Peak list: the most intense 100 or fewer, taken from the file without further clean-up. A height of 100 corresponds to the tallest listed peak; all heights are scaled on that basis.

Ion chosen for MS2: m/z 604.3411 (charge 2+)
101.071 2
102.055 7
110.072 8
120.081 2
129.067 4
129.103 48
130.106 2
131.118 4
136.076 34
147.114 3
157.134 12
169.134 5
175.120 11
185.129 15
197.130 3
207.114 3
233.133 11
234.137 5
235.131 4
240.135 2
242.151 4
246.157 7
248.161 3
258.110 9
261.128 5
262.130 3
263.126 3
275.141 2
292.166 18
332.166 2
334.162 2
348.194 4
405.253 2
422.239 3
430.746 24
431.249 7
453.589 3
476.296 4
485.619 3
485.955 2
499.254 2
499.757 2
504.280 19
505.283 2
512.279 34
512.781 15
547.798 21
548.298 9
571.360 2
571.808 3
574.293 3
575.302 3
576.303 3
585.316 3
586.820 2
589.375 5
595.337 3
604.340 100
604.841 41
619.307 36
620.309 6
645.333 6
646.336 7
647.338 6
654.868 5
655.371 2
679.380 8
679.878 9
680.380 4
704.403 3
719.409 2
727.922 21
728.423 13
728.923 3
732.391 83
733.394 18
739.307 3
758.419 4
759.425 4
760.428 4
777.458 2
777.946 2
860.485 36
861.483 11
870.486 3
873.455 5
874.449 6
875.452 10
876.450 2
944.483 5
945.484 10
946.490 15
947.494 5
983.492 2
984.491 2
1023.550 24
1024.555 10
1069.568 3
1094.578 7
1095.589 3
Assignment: LAYKLDSIER
Chance of being right: 99%
Alternative assignments: nothing close
Modifications: none; Molecular formula: C54H90N14O17; Error: +5.6 ppm; Matched intensity: 64%; Cleavages seen: 7 of 9; Order not shown by the fragments: S7-E9
Ion assignments:
- p²⁺, 604.340
- y6, 732.391
- p²⁺ isotope, 604.841
- y7, 860.485
- y5, 619.307
- y8²⁺, 512.279
- Imm-Y, 136.076
- y8, 1023.550
- y7²⁺, 430.746
- y9²⁺, 547.798
- y4, 504.280
- YK internal, 292.166
- y6 isotope, 733.394
- y8²⁺ isotope, 512.781
- b2, 185.129
- a2, 157.134
- y7 isotope, 861.483
- y1, 175.120
- y8 isotope, 1024.555
- y9²⁺ isotope, 548.298
- Imm-E, 102.055
- y7²⁺ isotope, 431.249
- y9, 1094.578
- y5 isotope, 620.309
- b5, 589.375
- b3, 348.194
- p-H2O²⁺, 595.337
- b6, 704.403
- y9 isotope, 1095.589
- b5-H2O, 571.360
- y4 isotope, 505.283
- YKL internal, 405.253
Likely also present: M[Oxidation]LADLAVNDAR, charge 2, m/z 602.81; its peaks: y2 246.157, b2 261.128, b3 332.166, y5 574.293, y6 645.333, y7 758.419, y9 944.483

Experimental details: The sample was taken from Desulfofundulus sp. TPOSR. Sample conditions: strain: TPOSR (DSM 110707); genome: GCF_011393055.1; material: cells; treatment: lactate (20 mM) as electron donor; time: mid-exponential phase. Proteins were cut into peptides with trypsin. Fragmentation by HCD; spectra measured on Orbitrap Exploris 480.